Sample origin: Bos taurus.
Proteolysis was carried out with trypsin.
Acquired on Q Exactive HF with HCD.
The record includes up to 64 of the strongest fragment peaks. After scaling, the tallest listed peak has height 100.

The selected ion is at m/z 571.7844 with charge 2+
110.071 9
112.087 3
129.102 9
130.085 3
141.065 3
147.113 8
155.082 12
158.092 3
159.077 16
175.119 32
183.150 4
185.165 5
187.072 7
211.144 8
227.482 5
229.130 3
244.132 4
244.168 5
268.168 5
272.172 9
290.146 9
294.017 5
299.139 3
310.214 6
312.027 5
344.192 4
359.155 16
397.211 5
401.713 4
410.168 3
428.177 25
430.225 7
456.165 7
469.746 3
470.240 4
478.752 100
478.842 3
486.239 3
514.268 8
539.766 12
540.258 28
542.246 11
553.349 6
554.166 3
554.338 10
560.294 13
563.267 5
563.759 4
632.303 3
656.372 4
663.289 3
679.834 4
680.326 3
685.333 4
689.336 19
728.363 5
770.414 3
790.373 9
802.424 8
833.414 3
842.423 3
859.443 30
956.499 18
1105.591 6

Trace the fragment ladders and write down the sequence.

Neutral mass 1141.554 Da (precursor m/z 571.7844, 2+).

y series | from C-terminus | start H2O + H+ (19.018):
y1 175.119: +156.101 = R
y2 272.172: +97.053 = P
y4 560.294: +288.122 = perhaps C(+57.02) + K (order unknown)
y5 689.336: +129.042 = E
y6 802.424: +113.088 = L/I
y7 859.443: +57.019 = G
y8 956.499: +97.056 = P
The whole peptide (MH+) lies 186.06 above the last y ion, matching perhaps W, or A + D, or E + G (order unknown)

Combined: (186.06 Da)PGLE(288.122 Da)PR. These steps give only the mass of each gap. Any L could be I.

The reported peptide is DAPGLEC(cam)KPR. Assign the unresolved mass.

- DA: calculated 186.064, observed 186.06
- C(cam)K: calculated 288.126, observed 288.122
The peptide's calculated mass is 1141.555 Da.

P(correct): 99%
Matched peaks:
112.09	imm R-NH3
155.08	internal PG
158.09	y1-NH3
159.08	a2
175.12	y1
187.07	b2
272.17	y2
401.71	y6^2
430.23	y7^2
469.75	y8-H2O^2
470.24	y8-NH3^2
478.75	y8^2
514.27	y9^2
560.29	y4
563.27	p-NH3^2
685.33	internal PGLEC(cam)K
689.34	y5
802.42	y6
842.42	y7-NH3
859.44	y7
956.50	y8